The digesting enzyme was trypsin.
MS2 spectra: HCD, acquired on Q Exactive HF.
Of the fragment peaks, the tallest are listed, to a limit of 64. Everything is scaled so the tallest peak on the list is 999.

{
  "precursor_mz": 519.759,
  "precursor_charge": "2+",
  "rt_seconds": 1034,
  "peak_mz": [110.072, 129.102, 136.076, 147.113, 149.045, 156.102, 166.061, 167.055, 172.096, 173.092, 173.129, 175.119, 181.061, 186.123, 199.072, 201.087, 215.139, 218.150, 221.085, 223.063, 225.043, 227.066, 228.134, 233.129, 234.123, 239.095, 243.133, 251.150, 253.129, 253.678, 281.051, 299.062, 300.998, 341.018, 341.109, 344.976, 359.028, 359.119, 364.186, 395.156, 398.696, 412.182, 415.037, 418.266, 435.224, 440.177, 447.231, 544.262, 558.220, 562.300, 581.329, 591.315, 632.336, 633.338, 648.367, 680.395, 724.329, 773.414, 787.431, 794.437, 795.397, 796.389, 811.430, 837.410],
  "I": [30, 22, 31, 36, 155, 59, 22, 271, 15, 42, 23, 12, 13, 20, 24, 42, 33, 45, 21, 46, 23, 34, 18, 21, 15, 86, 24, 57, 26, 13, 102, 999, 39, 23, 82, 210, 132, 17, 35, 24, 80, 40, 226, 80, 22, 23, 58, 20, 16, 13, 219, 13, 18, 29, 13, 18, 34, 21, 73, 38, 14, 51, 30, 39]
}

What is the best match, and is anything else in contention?
1. EDNVYK[+72.0211]AK (90%)

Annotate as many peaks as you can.
- y1-H2O, 129.10
- immonium Y, 136.08
- y1, 147.11
- y2, 218.15
- b2-H2O, 227.07
- b3-H2O, 341.11
- b3, 359.12
- y3, 418.27
- b4-H2O, 440.18
- y4, 581.33
- y5, 680.40
- y6, 794.44

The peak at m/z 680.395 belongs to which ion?
m/z 680.395, ion y5, the last 5 residues (VYKAK), charge 1+.